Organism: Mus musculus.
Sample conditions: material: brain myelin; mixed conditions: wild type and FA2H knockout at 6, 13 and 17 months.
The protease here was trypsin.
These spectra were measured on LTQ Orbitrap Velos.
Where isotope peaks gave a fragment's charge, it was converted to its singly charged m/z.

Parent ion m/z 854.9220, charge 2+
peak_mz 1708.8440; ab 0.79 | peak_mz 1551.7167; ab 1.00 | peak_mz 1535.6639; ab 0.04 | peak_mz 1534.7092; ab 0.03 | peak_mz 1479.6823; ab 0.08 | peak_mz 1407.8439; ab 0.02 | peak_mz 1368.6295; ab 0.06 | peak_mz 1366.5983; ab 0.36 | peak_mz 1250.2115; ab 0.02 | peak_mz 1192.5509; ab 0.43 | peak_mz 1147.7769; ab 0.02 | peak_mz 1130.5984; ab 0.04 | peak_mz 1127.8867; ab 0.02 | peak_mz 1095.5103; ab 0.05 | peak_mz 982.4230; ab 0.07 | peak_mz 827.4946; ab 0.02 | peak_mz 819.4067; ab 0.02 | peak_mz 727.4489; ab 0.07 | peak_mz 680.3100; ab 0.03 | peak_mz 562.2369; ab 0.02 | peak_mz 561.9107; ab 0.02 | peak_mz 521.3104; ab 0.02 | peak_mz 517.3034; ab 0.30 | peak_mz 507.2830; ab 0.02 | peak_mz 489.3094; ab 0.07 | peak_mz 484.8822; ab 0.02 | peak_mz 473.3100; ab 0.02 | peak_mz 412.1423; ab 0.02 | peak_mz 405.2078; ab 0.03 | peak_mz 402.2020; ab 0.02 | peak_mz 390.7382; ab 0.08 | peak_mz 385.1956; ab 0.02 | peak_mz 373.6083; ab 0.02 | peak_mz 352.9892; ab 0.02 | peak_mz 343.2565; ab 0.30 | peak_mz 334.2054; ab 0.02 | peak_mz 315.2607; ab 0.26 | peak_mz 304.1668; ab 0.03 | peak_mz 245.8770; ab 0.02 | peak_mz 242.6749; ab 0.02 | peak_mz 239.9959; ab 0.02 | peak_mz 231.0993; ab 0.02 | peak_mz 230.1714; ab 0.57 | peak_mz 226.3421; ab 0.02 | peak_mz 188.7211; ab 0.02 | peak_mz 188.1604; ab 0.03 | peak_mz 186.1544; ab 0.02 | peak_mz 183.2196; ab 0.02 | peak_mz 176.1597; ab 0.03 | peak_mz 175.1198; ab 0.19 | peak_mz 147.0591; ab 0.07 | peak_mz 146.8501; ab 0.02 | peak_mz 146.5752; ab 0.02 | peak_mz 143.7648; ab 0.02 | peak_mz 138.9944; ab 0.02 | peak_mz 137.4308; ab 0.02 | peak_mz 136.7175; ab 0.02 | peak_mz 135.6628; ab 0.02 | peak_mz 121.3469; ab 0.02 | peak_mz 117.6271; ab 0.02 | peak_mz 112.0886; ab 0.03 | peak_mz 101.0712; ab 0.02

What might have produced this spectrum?
[TMT6plex]-IC[Propionamide]PLQC[Propionamide]TC[Propionamide]TER
Estimated confidence: 99%

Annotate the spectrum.
y1 175.1198, y2 304.1668, y3 405.2078, y5 680.3100, y7 982.4230, y8 1095.5103, y9 1192.5509, y10 1366.5983, b1 343.2565, b2 517.3034, b4 727.4489, b7 1130.5984, b10 1534.7092, y4-NH3 562.2369, a1 315.2607, a2 489.3094, precursor 1708.8440, internal C[Propionamide]PL 385.1956, immonium Q 101.0712, immonium R-NH3 112.0886, whole tag 230.1714

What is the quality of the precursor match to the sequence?
The calculated m/z comes out at 854.9227, for an error of -0.9 ppm.

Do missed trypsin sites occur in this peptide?
None.

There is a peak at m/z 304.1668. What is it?
The signal at m/z 304.1668 corresponds to y2, namely the last 2 residues (ER), charge 1+.

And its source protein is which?
Oligodendrocyte-myelin glycoprotein (Omg, Q63912), residues 25 to 35.